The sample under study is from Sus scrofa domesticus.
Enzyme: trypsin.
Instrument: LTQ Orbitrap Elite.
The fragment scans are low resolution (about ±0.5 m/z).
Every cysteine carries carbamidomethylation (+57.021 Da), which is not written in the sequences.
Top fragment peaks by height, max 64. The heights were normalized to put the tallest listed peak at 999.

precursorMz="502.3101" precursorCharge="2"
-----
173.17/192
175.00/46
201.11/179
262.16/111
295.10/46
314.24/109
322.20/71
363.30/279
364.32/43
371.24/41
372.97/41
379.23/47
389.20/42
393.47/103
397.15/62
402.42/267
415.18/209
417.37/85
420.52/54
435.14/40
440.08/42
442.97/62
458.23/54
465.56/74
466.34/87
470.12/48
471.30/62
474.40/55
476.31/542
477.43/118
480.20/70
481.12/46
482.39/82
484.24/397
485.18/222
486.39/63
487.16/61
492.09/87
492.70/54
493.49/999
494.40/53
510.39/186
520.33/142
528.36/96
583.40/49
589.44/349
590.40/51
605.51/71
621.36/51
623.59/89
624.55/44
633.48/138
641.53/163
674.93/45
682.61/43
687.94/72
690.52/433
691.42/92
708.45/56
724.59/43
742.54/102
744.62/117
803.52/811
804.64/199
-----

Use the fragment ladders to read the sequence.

The precursor ion (m/z 502.3101, charge 2+) has a neutral mass of 1002.606 Da.

Beginning at water plus a proton (19.018), read the y ions from the C-terminus:
y1 175.00: +155.98 = R
y2 262.16: +87.16 = S
y3 363.30: +101.14 = T
y4 476.31: +113.01 = L/I
y5 589.44: +113.13 = L/I
y6 690.52: +101.08 = T
y7 803.52: +113.00 = L/I
Last y ion to whole peptide (MH+): 200.09 = maybe A + E, or L/I + S, or T + V; order not shown

Stepping through the b ions from the N-terminus, beginning from a proton (1.007):
b2 201.11: +200.10 = maybe A + E, or L/I + S, or T + V; order not shown
b3 314.24: +113.13 = L/I
b4 415.18: +100.94 = T
b5 528.36: +113.18 = L/I
b6 641.53: +113.17 = L/I
b7 742.54: +101.01 = T
Final b -> MH+ less water: 243.06 = maybe D + K/Q, or E + N, or G + W, or R + S; order not shown

Partial sequence: {200.10}LTLLTSR. Any L could be I.

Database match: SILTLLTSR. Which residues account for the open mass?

SI weighs 200.116, for the gap of 200.10.
Its calculated mass is 1002.607 Da, and the precursor gives 1002.606.

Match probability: 99%
Fragment matches:
173.17 a_2+
175.00 y_1+
201.11 b_2+
262.16 y_2+
314.24 b_3+
363.30 y_3+
364.32 y_3+ isotope
393.47 y_7-H2O++
402.42 y_7++
415.18 b_4+
458.23 y_4-H2O+
476.31 y_4+
477.43 y_4+ isotope
493.49 precursor-H2O++
510.39 b_5-H2O+
528.36 b_5+
589.44 y_5+
590.40 y_5+ isotope
641.53 b_6+
690.52 y_6+
691.42 y_6+ isotope
742.54 b_7+
803.52 y_7+
804.64 y_7+ isotope